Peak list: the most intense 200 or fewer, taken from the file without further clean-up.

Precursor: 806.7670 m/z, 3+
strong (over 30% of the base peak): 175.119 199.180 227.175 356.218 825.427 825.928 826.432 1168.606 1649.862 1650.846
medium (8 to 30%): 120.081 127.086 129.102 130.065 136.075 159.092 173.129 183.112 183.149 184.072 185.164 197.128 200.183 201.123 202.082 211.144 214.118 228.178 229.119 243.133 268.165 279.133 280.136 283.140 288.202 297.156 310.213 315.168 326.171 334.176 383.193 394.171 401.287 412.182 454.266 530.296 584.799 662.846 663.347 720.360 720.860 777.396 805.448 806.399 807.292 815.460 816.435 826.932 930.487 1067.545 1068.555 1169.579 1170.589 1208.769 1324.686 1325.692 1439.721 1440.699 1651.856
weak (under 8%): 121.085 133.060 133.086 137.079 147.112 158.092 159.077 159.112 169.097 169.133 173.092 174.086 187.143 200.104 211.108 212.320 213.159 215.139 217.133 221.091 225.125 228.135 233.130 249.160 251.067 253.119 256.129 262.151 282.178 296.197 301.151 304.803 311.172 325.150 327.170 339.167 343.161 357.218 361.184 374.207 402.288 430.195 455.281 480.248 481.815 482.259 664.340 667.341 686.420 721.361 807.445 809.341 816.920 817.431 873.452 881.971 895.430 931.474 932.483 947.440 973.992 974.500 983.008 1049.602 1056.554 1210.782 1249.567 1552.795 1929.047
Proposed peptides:
#1 LLEVNSIPLDGVTHDEAVDILR | firm, 99%
Formula: C106H176N28O36
Calculated mass: 2417.2802 Da
Precursor error: -0.4 ppm
Intensity explained: 63%
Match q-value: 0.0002
Precursor neutral mass: 2417.279 Da
Ion assignments:
m/z 825.427: y15(2+)
m/z 199.180: a2
m/z 825.928: y15(2+) iso1
m/z 227.175: b2
m/z 175.119: y1
m/z 1649.862: y15
m/z 356.218: b3
m/z 1168.606: y10
m/z 826.432: y15(2+) iso2
m/z 401.287: y3
m/z 201.123: int SI
m/z 930.487: y8
m/z 243.133: int LE
m/z 183.149: int IP-28
m/z 720.360: y13(2+)
m/z 326.171: int PLD
m/z 1067.545: y9
m/z 815.460: y7
m/z 1324.686: y12
m/z 202.082: int NS
m/z 662.846: y12(2+)
m/z 283.140: int VNS-18
m/z 1325.692: y12 iso1
m/z 663.347: y12(2+) iso1
m/z 183.112: int SI-18
m/z 383.193: int PLDG
m/z 229.119: int EV
m/z 228.178: b2 iso1
m/z 315.168: int NSI
m/z 297.156: int NSI-18
m/z 720.860: y13(2+) iso1
m/z 184.072: int NS-18
m/z 200.183: a2 iso1
m/z 211.144: int IP
m/z 1439.721: y13
m/z 826.932: y15(2+) iso3
m/z 1068.555: y9 iso1
m/z 584.799: y10(2+)
m/z 173.129: int SI-28
m/z 214.118: int VN
m/z 288.202: y2
m/z 211.108: int EV-18
m/z 343.161: int EVN
m/z 482.259: int PLDGV
m/z 301.151: int VNS
m/z 402.288: y3 iso1
m/z 325.150: int EVN-18
m/z 455.281: b4
m/z 721.361: y13(2+) iso2
m/z 430.195: int EVNS
m/z 881.971: y16(2+)
m/z 686.420: y6
m/z 816.920: y15-17(2+)
m/z 973.992: y18-17(2+)
m/z 158.092: y1-17
m/z 1552.795: y14
m/z 974.500: y18-17(2+) iso1
m/z 357.218: b3 iso1
m/z 215.139: int LE-28
m/z 873.452: y16-17(2+)
m/z 225.125: int LE-18
m/z 174.086: int NS-28

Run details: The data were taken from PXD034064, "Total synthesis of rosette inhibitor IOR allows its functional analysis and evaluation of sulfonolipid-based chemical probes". For digestion, trypsin was used.